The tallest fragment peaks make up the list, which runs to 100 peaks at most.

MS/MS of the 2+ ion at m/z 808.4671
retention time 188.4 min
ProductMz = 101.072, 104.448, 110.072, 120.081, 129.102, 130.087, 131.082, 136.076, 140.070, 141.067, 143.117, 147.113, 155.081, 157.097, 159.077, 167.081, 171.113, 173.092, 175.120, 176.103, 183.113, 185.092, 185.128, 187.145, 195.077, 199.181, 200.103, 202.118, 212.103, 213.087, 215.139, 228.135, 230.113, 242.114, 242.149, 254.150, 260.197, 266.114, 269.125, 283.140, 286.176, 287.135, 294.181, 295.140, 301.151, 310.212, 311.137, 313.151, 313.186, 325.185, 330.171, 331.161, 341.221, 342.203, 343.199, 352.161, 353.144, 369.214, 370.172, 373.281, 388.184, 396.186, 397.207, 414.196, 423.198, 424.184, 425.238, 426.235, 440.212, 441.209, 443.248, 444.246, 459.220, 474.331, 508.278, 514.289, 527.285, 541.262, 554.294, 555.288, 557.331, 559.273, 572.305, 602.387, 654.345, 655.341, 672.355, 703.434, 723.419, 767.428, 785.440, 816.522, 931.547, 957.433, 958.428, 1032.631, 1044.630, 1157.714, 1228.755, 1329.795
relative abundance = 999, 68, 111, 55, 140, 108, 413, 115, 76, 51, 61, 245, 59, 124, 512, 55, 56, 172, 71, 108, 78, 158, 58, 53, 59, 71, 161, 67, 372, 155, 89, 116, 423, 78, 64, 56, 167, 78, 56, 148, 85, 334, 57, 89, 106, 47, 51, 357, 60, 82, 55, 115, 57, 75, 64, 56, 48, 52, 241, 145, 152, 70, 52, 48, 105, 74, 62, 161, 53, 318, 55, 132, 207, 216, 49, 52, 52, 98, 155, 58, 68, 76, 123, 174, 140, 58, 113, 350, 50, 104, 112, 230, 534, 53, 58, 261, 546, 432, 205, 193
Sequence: SAQTALLDITQTLLK
Estimated confidence: 99%
Share of listed intensity explained: 69%; Backbone bonds with an ion: 13 of 14; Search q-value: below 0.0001; Taxon: Bordetella bronchiseptica; Precursor neutral mass: 1614.920 Da; Order taken from the database: S1-A2
What each peak is:
imm. Q	101.072
y1-H2O	129.102
y1-NH3	130.087
a2	131.082
b2-H2O	141.067
y1	147.113
internal TA-H2O	155.081
b2	159.077
internal TA	173.092
internal AL	185.128
internal IT-CO	187.145
internal AQ	200.103
internal QT-CO	202.118
internal QT-H2O	212.103
internal IT	215.139
internal QT	230.113
y2	260.197
b3-H2O	269.125
internal AQT-H2O	283.140
internal TAL	286.176
b3	287.135
internal AQT	301.151
internal TQT-H2O	313.151
internal ITQ-H2O	325.185
internal TQT	331.161
internal LLD	342.203
internal ITQ	343.199
b4-H2O	370.172
y3	373.281
b4	388.184
b5-H2O	441.209
internal LDIT	443.248
internal ITQT	444.246
b5	459.220
y4	474.331
b6-H2O	554.294
b6	572.305
y5	602.387
y6	703.434
y7	816.522
y8	931.547
y9	1044.630
y10	1157.714
y11	1228.755
y12	1329.795

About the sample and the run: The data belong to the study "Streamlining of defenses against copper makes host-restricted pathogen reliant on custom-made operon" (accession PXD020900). The analysed material came from Bordetella bronchiseptica. Experimental condition: material: cells; medium: Stainer-Scholte medium. Protease used: trypsin. Instrument: Q Exactive.